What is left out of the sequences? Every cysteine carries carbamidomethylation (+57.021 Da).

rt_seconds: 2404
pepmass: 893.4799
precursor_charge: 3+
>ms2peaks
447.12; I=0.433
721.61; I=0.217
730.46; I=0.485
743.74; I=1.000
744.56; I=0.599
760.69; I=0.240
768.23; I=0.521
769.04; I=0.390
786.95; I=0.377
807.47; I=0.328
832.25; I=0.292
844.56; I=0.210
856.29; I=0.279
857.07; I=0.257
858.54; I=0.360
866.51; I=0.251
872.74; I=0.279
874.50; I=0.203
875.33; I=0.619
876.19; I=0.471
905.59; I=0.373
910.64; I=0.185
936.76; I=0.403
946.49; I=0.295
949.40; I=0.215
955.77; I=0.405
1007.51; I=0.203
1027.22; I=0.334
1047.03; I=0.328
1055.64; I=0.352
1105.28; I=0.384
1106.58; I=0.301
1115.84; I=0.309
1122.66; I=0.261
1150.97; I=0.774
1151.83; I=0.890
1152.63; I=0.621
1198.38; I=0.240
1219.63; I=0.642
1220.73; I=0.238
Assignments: [(807.47, "y7"), (730.46, "y14²⁺"), (786.95, "y15²⁺ +L"), (844.56, "y16²⁺ +D"), (1027.22, "y19²⁺ +HLD"), (1055.64, "y20²⁺ +G"), (1105.28, "y21²⁺ +V"), (760.69, "y22³⁺ +A"), (832.25, "y24³⁺ +TL"), (1106.58, "b11"), (1219.63, "b12 +L"), (936.76, "b19²⁺"), (1198.38, "b24²⁺"), (721.61, "y14-H2O²⁺"), (949.40, "y18-H2O²⁺"), (858.54, "b9-H2O"), (1220.73, "b12+i")]
Proposed sequence: ALTLAVGHLDDLPGALSNLSDLHAHK (0.90)
Chemical formula: C118H192N34O37; Precursor error: -0.3 ppm; Share of listed intensity explained: 36%; Measured neutral mass: 2677.418 Da; Peptide ends: one end was not made by the enzyme

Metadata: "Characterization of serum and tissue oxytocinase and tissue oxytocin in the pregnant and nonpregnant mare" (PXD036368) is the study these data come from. Derived from Equus caballus. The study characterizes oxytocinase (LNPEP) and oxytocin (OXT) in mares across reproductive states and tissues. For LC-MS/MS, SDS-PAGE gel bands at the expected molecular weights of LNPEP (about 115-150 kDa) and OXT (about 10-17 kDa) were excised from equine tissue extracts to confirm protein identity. The digest was prepared with trypsin. Acquired on Orbitrap Fusion. Fragment masses are of low resolution, good to about 0.5 m/z.